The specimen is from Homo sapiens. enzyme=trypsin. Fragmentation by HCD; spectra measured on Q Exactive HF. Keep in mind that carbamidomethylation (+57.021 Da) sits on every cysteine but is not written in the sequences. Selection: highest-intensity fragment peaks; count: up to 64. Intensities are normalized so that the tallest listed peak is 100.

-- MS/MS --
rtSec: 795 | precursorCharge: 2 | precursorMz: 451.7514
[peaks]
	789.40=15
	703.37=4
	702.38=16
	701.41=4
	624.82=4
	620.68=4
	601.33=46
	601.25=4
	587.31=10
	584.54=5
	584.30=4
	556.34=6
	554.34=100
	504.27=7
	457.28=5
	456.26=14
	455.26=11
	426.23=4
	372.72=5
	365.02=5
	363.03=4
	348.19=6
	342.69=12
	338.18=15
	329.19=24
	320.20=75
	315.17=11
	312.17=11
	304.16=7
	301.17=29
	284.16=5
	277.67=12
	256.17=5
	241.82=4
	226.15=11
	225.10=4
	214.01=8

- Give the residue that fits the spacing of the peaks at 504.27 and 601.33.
  Delta = 97.06; match: proline (P) (residue mass 97.05).

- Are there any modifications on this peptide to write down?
  Yes; lactylation on K5.

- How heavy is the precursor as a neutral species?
  901.488 Da, from (m/z − 1.00728) × 2.

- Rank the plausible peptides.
  LSTPK[Lactyl]ER
Confidence: good

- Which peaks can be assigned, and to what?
  m/z 284.16: b3-H2O
m/z 301.17: y4++
m/z 304.16: y2
m/z 342.69: y5-H2O++
m/z 504.27: y3
m/z 584.30: y4-NH3
m/z 601.33: y4
m/z 702.38: y5
m/z 789.40: y6

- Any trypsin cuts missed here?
  No missed cleavages.

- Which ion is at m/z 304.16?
  At m/z 304.16: y2, corresponding to the last 2 residues (ER), charge 1+.

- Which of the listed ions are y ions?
  y2, y3, y4, y5 and y6.